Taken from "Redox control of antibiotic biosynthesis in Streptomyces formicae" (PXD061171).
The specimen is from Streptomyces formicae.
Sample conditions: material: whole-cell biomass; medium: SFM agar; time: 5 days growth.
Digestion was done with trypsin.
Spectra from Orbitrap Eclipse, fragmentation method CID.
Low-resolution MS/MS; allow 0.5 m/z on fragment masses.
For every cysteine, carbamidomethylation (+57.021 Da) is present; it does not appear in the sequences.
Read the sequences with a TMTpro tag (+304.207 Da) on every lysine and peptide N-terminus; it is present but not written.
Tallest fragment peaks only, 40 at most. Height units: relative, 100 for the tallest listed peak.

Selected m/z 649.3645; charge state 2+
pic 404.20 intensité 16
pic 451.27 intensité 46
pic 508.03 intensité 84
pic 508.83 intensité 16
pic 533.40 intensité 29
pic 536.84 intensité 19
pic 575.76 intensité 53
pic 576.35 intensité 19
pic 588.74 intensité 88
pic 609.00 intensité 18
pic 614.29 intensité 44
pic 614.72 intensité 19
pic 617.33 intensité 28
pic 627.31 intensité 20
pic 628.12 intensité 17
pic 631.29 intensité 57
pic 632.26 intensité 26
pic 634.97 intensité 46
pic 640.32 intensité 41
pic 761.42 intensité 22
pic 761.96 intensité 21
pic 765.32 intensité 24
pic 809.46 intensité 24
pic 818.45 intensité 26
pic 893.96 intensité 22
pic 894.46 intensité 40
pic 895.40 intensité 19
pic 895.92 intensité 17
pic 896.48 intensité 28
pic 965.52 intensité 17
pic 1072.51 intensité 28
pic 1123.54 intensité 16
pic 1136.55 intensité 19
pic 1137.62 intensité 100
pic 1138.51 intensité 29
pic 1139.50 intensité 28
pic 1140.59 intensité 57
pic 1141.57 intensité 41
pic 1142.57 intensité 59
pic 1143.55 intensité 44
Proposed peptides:
1) VEVWFTGR - firm
Molecular formula: C55[13C]7H93N13[15N]2O15
Calculated monoisotopic mass: 1296.7151 Da
Mass error: -0.5 ppm
Intensity explained: 20%
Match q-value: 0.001
Observed mass: 1296.714 Da
Residues whose order the peaks leave open: V3-W4, T6-G7
Labelled peaks:
pic 404.20 intensité 16 "b1"
pic 451.27 intensité 46 "?"
pic 508.03 intensité 84 "?"
pic 508.83 intensité 16 "?"
pic 533.40 intensité 29 "b2"
pic 536.84 intensité 19 "?"
pic 575.76 intensité 53 "?"
pic 576.35 intensité 19 "?"
pic 588.74 intensité 88 "?"
pic 609.00 intensité 18 "?"
pic 614.29 intensité 44 "b3-H2O"
pic 614.72 intensité 19 "?"
pic 617.33 intensité 28 "?"
pic 627.31 intensité 20 "?"
pic 628.12 intensité 17 "?"
pic 631.29 intensité 57 "?"
pic 632.26 intensité 26 "?"
pic 634.97 intensité 46 "?"
pic 640.32 intensité 41 "parent-H2O^2"
pic 761.42 intensité 22 "?"
pic 761.96 intensité 21 "?"
pic 765.32 intensité 24 "y6"
pic 809.46 intensité 24 "?"
pic 818.45 intensité 26 "b4"
pic 893.96 intensité 22 "?"
pic 894.46 intensité 40 "y7"
pic 895.40 intensité 19 "y7+i"
pic 895.92 intensité 17 "?"
pic 896.48 intensité 28 "?"
pic 965.52 intensité 17 "b5"
pic 1072.51 intensité 28 "?"
pic 1123.54 intensité 16 "b7"
pic 1136.55 intensité 19 "?"
pic 1137.62 intensité 100 "?"
pic 1138.51 intensité 29 "?"
pic 1139.50 intensité 28 "?"
pic 1140.59 intensité 57 "?"
pic 1141.57 intensité 41 "?"
pic 1142.57 intensité 59 "?"
pic 1143.55 intensité 44 "?"